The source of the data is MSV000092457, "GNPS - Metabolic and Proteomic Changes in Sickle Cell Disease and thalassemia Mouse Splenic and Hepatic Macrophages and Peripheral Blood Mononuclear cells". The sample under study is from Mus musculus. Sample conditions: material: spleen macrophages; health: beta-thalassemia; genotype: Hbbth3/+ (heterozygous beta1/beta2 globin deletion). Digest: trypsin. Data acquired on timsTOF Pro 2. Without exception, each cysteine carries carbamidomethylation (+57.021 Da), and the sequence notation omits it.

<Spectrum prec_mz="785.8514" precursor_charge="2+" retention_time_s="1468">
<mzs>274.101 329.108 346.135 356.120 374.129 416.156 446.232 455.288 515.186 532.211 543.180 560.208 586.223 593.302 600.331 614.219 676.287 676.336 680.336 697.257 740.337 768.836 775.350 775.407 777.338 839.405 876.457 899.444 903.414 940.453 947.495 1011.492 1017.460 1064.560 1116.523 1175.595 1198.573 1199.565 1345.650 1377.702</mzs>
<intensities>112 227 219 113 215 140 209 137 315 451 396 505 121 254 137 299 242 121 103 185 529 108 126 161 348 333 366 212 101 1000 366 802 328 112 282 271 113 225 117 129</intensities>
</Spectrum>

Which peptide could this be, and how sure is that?
GSDNWATVM[+15.9949]FNGQK
Certainty: firm, 99%

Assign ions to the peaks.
{"446.23": "y4", "593.30": "y5", "740.34": "y6", "839.41": "y7", "940.45": "y8", "1011.49": "y9", "374.13": "b4", "560.21": "b5", "676.34": "y6-CH4SO", "775.41": "y7-CH4SO", "876.46": "y8-CH4SO", "947.50": "y9-CH4SO", "356.12": "b4-H2O", "543.18": "b5-NH3", "614.22": "b6-NH3", "346.14": "a4", "532.21": "a5", "777.34": "prec-NH3++", "416.16": "int. DNW"}

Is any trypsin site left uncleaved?
There are none.